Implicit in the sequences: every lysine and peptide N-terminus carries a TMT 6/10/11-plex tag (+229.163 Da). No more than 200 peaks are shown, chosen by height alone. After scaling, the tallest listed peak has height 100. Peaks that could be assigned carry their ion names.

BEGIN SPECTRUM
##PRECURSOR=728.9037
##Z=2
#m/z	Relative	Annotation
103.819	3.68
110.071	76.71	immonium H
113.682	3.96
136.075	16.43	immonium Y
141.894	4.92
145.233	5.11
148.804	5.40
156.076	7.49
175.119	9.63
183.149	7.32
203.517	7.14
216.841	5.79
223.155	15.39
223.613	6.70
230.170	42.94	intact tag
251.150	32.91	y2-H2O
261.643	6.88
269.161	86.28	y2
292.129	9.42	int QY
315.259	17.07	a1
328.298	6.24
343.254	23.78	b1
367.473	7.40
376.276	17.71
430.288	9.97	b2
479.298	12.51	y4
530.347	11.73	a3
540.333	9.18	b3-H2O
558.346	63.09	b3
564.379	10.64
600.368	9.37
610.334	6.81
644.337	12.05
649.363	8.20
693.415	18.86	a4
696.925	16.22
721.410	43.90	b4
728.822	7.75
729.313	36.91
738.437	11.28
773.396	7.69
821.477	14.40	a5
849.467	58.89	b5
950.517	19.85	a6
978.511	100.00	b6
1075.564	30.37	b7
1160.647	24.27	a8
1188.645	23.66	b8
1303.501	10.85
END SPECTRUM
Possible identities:
1. LSQYQEPIHL	confident, 99%
Modified residues: only the fixed ones
Calculated monoisotopic mass: 1455.7925 Da
Share of listed intensity explained: 74%
Backbone bonds with an ion: 8 of 9
Observed mass: 1455.793 Da
Order taken from the database: H9-L10

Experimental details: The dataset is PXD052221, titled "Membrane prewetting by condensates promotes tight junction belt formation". Species sampled: Canis lupus familiaris. Recorded for this sample: strain: MDCK-II. The sample was digested using trypsin. The instrument was Orbitrap Fusion Lumos.